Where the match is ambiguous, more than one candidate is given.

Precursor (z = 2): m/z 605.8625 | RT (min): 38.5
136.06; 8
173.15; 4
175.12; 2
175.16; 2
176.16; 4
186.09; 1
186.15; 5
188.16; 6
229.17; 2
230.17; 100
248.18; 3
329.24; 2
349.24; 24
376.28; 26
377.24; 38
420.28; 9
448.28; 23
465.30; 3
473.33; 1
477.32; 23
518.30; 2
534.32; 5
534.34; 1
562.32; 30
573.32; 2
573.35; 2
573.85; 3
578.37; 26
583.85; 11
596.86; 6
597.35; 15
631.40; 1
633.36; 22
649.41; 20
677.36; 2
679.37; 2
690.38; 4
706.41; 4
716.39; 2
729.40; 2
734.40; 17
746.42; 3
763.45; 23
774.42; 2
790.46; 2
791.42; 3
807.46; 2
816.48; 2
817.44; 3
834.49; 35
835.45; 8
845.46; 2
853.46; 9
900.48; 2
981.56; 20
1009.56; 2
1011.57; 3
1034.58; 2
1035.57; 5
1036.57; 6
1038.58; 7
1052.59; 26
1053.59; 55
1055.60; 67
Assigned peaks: y1 376.28, y2 477.32, y3 578.37, y4 649.41, y5 763.45, y6 834.49, b1 377.24, b2 448.28, b3 562.32, b4 633.36, b5 734.40, b6 835.45, y4-H2O 631.40, y5-NH3 746.42, y6-H2O 816.48, b5-H2O 716.39, b6-H2O 817.44, a1 349.24, a2 420.28, a3 534.32, a5 706.41, a6 807.46, precursor-H2O²⁺ 596.86, precursor-NH3²⁺ 597.35, internal AN 186.09, intact tag 230.17
Leading candidate: [TMT6plex]-FANATTK[TMT6plex], 99%
Mods: a TMT 6/10/11-plex tag on the N-terminus and a TMT 6/10/11-plex tag on K7 | Formula: C49[13C]8H93N11[15N]2O15 | Theoretical neutral mass: 1209.7123 Da | Mass error: -1.5 ppm | Intensity explained: 62% | Neutral mass: 1209.710 Da

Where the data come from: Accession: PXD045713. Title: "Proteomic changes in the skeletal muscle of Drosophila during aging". The sample material stems from Drosophila melanogaster. Recorded for this sample: run type: fraction series; strain: w1118; material: thorax (skeletal muscle), male; mixed conditions: age 1 week and 8 weeks; fraction: 3. Digest: trypsin. Fragmentation was carried out by HCD, with Orbitrap Fusion as the instrument.